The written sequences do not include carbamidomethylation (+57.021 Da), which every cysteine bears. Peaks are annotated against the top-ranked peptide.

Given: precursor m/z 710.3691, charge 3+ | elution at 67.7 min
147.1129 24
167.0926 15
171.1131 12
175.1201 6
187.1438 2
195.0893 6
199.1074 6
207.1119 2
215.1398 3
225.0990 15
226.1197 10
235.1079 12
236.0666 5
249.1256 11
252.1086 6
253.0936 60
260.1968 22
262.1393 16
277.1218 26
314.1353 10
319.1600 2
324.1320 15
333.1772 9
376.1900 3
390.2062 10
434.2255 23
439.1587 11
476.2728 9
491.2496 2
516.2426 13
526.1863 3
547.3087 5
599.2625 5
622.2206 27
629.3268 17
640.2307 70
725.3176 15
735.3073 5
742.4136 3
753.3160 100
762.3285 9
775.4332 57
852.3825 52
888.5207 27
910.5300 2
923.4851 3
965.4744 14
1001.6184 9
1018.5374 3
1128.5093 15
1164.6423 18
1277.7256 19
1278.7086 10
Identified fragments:
  147.11 y1 +K
  260.20 y2 +L
  476.27 y4 +TD
  775.43 y7 +GNK
  888.52 y8 +I
  1001.62 y9 +L
  1164.64 y10 +M(+31.99)
  1277.73 y11 +I
  253.09 b2 +DH
  324.13 b3 +A
  439.16 b4 +D
  526.19 b5 +S
  640.23 b6 +N
  753.32 b7 +I
  852.38 b8 +V
  965.47 b9 +I
  1128.51 b10 +M(+31.99)
  622.22 b6-H2O
  735.31 b7-H2O
  225.10 a2
  171.11 int. IG
  249.13 int. IM(+31.99)-CO
  277.12 int. IM(+31.99)
  376.19 int. VIM(+31.99)
  390.21 int. IM(+31.99)L
Candidates:
1. DHADSNIVIM(+31.99)LIGNKTDLK (prob. 90%)
PTMs: dioxidation on M10; Chemical formula: C90H153N25O32S; Precursor mass error: +1.0 ppm; Bonds covered: 14 of 18; Measured neutral mass: 2128.085 Da; Residues whose order the peaks leave open: D1-H2, G13-K15, T16-D17

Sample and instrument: Species sampled: Arabidopsis thaliana. Conditions of this sample: strain: Col-0; material: roots; treatment: naphthyl acetic acid; dose: 5 µM; time: 3 days after treatment (17 days growth); medium: 0.3x Murashige and Skoog, 1% sucrose, liquid; extract: anti-GFP co-immunoprecipitation of crosslinked microsomes. Digestion was done with trypsin. MS instrument: Q Exactive.